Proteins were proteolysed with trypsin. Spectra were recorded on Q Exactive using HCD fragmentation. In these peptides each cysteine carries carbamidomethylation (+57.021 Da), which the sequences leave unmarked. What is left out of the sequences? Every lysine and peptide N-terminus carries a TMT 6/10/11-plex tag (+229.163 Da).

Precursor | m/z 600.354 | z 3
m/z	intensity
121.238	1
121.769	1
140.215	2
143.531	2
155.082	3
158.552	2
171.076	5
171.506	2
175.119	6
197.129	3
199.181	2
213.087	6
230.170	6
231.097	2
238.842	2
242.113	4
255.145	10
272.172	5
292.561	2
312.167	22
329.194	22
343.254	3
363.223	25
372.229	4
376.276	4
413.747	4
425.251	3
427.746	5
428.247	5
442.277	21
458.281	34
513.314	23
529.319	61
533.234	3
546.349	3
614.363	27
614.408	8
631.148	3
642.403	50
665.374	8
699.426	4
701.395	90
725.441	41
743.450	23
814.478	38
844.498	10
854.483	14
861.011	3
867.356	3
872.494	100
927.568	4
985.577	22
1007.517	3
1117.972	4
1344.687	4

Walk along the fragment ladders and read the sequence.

The precursor ion at m/z 600.354 carries charge 3+, so its neutral mass is 1798.040 Da.

Beginning at water plus a proton (19.018), read the y ions from the C-terminus:
y1 175.119: +156.101 = R
y2 272.172: +97.053 = P
y3 329.194: +57.022 = G
y4 442.277: +113.083 = L/I
y5 513.314: +71.037 = A
y6 614.363: +101.049 = T
y7 701.395: +87.032 = S
y8 814.478: +113.083 = L/I
y9 927.568: +113.090 = L/I
Difference between MH+ and the last y ion: 871.48 = a gap (residues unknown)

b series from the N-terminal end, starting value H+ (1.007):
b1 343.254: +342.247 = L/I with the terminal +229.16
b2 458.281: +115.027 = D
b3 529.319: +71.038 = A
b4 642.403: +113.084 = L/I
b5 743.450: +101.047 = T
b6 872.494: +129.044 = E
b7 985.577: +113.083 = L/I

Result: LDALTELLSTALGPR, 1798.040 Da (calculated). The ladders do not distinguish L from I.

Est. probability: 0.99
Ion assignments:
  155.082 GP internal
  175.119 y1
  213.087 TE-18 internal
  230.170 intact tag
  231.097 TE internal
  255.145 y2-17
  272.172 y2
  312.167 y3-17
  329.194 y3
  343.254 b1
  425.251 y4-17
  442.277 y4
  458.281 b2
  513.314 y5
  529.319 b3
  614.363 y6
  614.408 a4
  642.403 b4
  701.395 y7
  725.441 b5-18
  743.450 b5
  814.478 y8
  844.498 a6
  854.483 b6-18
  872.494 b6
  927.568 y9
  985.577 b7